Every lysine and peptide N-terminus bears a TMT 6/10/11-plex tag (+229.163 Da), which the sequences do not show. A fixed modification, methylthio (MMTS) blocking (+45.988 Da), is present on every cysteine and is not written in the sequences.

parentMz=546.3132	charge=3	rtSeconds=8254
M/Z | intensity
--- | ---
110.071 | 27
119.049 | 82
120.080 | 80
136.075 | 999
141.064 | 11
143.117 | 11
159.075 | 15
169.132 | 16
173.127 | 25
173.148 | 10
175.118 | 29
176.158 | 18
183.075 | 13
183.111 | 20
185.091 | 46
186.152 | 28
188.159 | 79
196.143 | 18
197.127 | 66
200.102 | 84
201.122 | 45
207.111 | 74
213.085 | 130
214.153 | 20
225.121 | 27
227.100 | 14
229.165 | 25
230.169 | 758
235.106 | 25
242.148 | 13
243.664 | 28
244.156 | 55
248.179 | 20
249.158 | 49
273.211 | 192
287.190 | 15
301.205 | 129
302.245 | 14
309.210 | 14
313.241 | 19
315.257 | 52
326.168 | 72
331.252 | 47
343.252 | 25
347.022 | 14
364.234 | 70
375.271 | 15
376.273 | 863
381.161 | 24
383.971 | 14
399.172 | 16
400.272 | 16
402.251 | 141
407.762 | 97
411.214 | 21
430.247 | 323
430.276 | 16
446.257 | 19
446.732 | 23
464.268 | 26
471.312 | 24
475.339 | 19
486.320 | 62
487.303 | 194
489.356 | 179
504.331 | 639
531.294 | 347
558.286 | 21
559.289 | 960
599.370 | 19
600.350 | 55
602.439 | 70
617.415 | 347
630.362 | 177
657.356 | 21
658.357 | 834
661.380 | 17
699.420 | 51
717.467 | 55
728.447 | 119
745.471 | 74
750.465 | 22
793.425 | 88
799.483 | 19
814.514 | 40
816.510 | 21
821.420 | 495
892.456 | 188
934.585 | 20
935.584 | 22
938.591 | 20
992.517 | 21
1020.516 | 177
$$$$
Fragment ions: 136.075 [imm(Y)] | 200.102 [int. AQ] | 207.111 [int. YA-CO] | 214.153 [int. QL-CO] | 230.169 [cleaved tag] | 235.106 [int. YA] | 242.148 [int. QL] | 244.156 [y2-NH3++] | 273.211 [a1] | 301.205 [b1] | 309.210 [y3++] | 376.273 [y1] | 402.251 [a2] | 430.247 [b2] | 486.320 [y2-H2O] | 487.303 [y2-NH3] | 504.331 [y2] | 531.294 [a3] | 559.289 [b3] | 617.415 [y3] | 630.362 [a4] | 658.357 [b4] | 728.447 [y4-NH3] | 745.471 [y4] | 793.425 [a5] | 799.483 [y5-NH3] | 816.510 [y5] | 821.420 [b5] | 892.456 [b6] | 992.517 [a7] | 1020.516 [b7]
Candidates: {"AEEVYAQLQK": 0.99}
Mods: only the fixed ones | Error: -3.7 ppm | Matched intensity: 79% | Bond coverage: 9 of 9 | Residues the ladder does not order: none

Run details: Species listed for the study: Mus musculus and Rattus norvegicus. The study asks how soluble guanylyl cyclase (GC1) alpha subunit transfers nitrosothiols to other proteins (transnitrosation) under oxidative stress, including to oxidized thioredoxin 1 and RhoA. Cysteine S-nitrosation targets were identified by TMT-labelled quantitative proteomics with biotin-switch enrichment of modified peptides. Proteolysis was carried out with trypsin. The data come from Q Exactive HF.